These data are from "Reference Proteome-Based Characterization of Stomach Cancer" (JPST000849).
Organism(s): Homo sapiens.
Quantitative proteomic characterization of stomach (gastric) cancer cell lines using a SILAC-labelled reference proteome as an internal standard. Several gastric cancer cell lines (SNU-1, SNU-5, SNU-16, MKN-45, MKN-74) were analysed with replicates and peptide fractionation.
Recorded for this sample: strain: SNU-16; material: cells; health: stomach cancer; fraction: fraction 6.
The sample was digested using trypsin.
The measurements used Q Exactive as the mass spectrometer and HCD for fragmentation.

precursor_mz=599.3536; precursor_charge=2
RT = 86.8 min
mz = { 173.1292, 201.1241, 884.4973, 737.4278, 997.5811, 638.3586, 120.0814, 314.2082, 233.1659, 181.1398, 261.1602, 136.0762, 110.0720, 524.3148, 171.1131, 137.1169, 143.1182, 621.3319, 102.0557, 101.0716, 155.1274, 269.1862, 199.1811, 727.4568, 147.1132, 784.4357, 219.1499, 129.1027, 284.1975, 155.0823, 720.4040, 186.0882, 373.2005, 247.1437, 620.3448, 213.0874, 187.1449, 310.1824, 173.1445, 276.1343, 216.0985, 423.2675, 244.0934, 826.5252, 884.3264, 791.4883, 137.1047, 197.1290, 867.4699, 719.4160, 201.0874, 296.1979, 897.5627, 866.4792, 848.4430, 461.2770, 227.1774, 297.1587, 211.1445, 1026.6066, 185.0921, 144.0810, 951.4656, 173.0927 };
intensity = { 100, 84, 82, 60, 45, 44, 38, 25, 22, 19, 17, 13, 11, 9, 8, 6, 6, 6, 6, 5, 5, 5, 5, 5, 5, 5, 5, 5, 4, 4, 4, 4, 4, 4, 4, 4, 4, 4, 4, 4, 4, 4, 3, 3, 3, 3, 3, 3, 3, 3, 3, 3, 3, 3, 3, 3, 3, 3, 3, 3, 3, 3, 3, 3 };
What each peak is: 102.0557 -> imm. E | 120.0814 -> imm. F | 173.1292 -> a2 | 181.1398 -> y1 | 199.1811 -> int(LL-CO) | 201.1241 -> b2 | 216.0985 -> int(NT) | 219.1499 -> int(FV-CO) | 227.1774 -> int(LL) | 233.1659 -> int(LF-CO) | 247.1437 -> int(FV) | 261.1602 -> int(LF) | 296.1979 -> b3-H2O | 310.1824 -> y2 | 314.2082 -> b3 | 423.2675 -> y3 | 461.2770 -> b4 | 524.3148 -> y4 | 620.3448 -> y5-H2O | 621.3319 -> y5-NH3 | 638.3586 -> y5 | 719.4160 -> y6-H2O | 720.4040 -> y6-NH3 | 737.4278 -> y6 | 866.4792 -> y7-H2O | 867.4699 -> y7-NH3 | 884.4973 -> y7 | 997.5811 -> y8
Best hit: SLLFVNTLER(+6)
How sure: confident
Could also be: -
Modifications: a heavy SILAC label on R10
Formula: C48[13C]6H90N14O16
Monoisotopic mass: 1196.6861 Da
Intensity explained: 79%
Bond coverage: 8 of 9
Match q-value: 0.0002
Taxon: Homo sapiens
Stretches of unproven order: S1-L2